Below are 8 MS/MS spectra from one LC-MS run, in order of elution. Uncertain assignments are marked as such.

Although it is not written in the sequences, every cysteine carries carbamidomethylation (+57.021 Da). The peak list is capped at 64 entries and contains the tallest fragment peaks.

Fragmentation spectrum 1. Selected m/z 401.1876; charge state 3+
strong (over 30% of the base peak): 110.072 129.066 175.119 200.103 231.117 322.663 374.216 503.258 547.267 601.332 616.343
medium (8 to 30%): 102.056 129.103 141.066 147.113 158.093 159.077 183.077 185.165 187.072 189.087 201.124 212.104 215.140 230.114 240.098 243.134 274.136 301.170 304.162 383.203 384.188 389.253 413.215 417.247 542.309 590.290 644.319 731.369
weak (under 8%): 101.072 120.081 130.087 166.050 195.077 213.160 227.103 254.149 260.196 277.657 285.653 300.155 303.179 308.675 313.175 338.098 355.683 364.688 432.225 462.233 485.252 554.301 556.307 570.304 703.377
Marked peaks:
175.12	y1+ +R
304.16	y2+ +E
417.25	y3+ +L
570.30	y4+ +H(ox)
285.65	y4++
364.69	y6++ +SA
158.09	y1-NH3+
355.68	y6-H2O++
240.10	b2-H2O+
102.06	a1+
230.11	a2+
101.07	Q immonium
110.07	H immonium
Sequence: EQDTSAH(ox)LER (moderate, 65%); alternatively another sequence or form (very weak, 35%)

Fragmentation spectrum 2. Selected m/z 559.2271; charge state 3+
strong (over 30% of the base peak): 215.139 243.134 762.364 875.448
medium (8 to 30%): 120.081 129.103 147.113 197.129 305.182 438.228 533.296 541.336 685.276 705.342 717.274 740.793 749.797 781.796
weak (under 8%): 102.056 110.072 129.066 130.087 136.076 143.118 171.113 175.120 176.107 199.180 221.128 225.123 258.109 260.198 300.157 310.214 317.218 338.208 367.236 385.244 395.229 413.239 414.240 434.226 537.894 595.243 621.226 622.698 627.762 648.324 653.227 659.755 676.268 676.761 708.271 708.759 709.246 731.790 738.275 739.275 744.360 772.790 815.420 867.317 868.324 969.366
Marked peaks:
147.11	y1+ +K
595.24	y10++
659.76	y11++ +E
717.27	y12++ +D
781.80	y13++ +E
243.13	b2+ +LE
129.10	y1-H2O+
130.09	y1-NH3+
627.76	y11-CH4SO++
685.28	y12-CH4SO++
708.27	y12-H2O++
708.76	y12-NH3++
749.80	y13-CH4SO++
772.79	y13-H2O++
225.12	b2-H2O+
215.14	a2+
537.89	p-CH4SO+++
102.06	E immonium
Sequence: LEDEEEM(ox)NAELTAK with a calcium ion in place of two protons (+37.947 Da); the site is not settled (weak, 40%); alternatively another sequence or form (weak, 60%)

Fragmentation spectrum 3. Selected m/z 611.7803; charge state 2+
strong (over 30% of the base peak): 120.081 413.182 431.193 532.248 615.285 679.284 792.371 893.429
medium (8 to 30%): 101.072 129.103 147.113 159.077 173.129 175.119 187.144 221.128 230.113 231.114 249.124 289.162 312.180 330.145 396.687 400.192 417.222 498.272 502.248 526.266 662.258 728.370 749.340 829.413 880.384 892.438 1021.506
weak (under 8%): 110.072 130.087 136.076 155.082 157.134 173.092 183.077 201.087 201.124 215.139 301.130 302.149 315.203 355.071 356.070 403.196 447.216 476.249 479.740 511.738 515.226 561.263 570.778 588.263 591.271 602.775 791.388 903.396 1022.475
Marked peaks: nothing assigned
Sequence: not identified

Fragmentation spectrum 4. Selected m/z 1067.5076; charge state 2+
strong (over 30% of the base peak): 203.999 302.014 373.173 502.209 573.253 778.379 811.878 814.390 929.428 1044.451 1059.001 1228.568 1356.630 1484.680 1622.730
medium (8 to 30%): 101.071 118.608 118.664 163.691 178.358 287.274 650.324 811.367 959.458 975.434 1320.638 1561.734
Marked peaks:
373.17	y3+ +ED(-h2o)K
502.21	y4+ +E
573.25	y5+ +A
814.39	y7+ +LQ
929.43	y8+ +D
1044.45	y9+ +D
1228.57	y11+ +AL
1356.63	y12+ +Q
1484.68	y13+ +Q
811.37	y14++ +H
975.43	y17++ +QEA
650.32	b6+
778.38	b7+ +Q
1320.64	b12+
1561.73	b14+ +LQ
959.46	b9-H2O+
1059.00	p-NH3++
101.07	Q immonium
Sequence: ALQEAHQQALDDLQAEED(-h2o)K (weak, 55%); alternatively ALQEAHQQALDDLQAEE(-h2o)DK (very weak, 25%); alternatively ALQEAHQQALDDLQAE(-h2o)EDK (very weak, 10%)

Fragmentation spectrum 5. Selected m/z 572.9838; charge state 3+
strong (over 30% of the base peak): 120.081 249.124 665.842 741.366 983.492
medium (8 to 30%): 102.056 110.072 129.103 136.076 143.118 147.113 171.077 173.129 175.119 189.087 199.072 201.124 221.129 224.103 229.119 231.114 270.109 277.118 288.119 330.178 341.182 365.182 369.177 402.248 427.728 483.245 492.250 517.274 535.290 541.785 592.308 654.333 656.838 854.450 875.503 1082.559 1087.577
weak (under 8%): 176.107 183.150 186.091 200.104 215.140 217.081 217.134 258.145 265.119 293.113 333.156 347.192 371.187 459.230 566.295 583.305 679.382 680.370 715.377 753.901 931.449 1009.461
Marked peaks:
147.11	y1+ +K
566.30	y4+ +TW(kyn)Q
679.38	y5+ +I
875.50	y7+ +PV
1087.58	y9+ +PD
680.37	y12++ +SGK
753.90	y13++ +F
129.10	y1-H2O+
258.15	y2-NH3+
535.29	y9-H2O++
183.15	a2+
120.08	F immonium
Sequence: IPFSGKPDPVITW(kyn)QK (moderate, 75%); alternatively another sequence or form (very weak, 25%)

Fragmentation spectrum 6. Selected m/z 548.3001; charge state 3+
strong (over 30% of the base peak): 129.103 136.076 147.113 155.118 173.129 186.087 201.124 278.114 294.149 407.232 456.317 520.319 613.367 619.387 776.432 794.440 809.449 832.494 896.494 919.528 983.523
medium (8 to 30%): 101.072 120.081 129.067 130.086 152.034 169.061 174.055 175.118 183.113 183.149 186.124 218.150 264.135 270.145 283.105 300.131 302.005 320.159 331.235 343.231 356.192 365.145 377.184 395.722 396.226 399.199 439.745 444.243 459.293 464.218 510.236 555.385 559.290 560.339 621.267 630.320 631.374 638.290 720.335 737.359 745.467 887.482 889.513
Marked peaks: nothing assigned
Sequence: not identified

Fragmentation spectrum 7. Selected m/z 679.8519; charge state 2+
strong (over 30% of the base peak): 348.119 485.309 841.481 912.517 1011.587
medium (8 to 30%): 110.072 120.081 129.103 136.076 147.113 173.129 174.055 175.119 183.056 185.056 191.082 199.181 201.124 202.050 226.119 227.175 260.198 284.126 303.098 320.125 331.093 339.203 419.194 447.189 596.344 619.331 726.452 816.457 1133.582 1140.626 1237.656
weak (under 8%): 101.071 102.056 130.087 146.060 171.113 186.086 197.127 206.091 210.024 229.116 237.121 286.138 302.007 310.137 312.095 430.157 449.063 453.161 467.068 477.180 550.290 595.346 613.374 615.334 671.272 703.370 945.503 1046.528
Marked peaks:
147.11	y1+ +K
260.20	y2+ +L
485.31	y4+ +PQ
613.37	y5+ +Q
726.45	y6+ +L
841.48	y7+ +D
912.52	y8+ +A
1011.59	y9+ +V
1140.63	y10+ +E
348.12	b2+ +W(diox)E
447.19	b3+ +V
129.10	y1-H2O+
130.09	y1-NH3+
596.34	y5-NH3+
191.08	a1+
320.13	a2+
419.19	a3+
171.11	internal-VA
226.12	internal-QP
339.20	internal-LQP
101.07	Q immonium
102.06	E immonium
Sequence: W(diox)EVADLQPQLK (strong, 90%)
Theoretical neutral mass: 1357.6878 Da; Taxon: Homo sapiens

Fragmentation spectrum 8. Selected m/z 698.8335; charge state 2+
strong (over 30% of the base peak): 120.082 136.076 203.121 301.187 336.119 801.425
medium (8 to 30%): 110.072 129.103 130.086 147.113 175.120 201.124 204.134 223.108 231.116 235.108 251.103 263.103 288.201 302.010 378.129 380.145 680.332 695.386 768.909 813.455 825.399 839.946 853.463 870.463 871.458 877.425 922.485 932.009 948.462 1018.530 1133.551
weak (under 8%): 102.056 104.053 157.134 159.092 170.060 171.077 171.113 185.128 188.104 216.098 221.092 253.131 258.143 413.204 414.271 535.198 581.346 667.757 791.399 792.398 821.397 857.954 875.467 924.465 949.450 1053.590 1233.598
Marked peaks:
147.11	y1+ +K
204.13	y2+ +G
301.19	y3+ +P
414.27	y4+ +I
877.43	y7+ +NW(diox)M
948.46	y8+ +A
1233.60	y11+ +GDL
221.09	b2+ +YG
336.12	b3+ +D
129.10	y1-H2O+
130.09	y1-NH3+
535.20	internal-ANW(diox)M
104.05	M immonium
136.08	Y immonium
159.09	W immonium
Sequence: YGDLANW(diox)MIPGK (moderate, 75%); alternatively YGDLANWM(diox)IPGK (very weak, 10%)

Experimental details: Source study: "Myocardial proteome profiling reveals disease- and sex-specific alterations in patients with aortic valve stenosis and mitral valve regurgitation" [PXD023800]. This one is from Homo sapiens. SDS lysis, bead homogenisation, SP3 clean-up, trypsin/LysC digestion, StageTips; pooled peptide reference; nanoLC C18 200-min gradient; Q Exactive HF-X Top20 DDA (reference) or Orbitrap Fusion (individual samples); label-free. Recorded for this sample: run type: pooled QC; method: Q Exactive HF-X, label-free data-dependent acquisition, unfractionated. The digesting enzyme was trypsin. These are HCD spectra.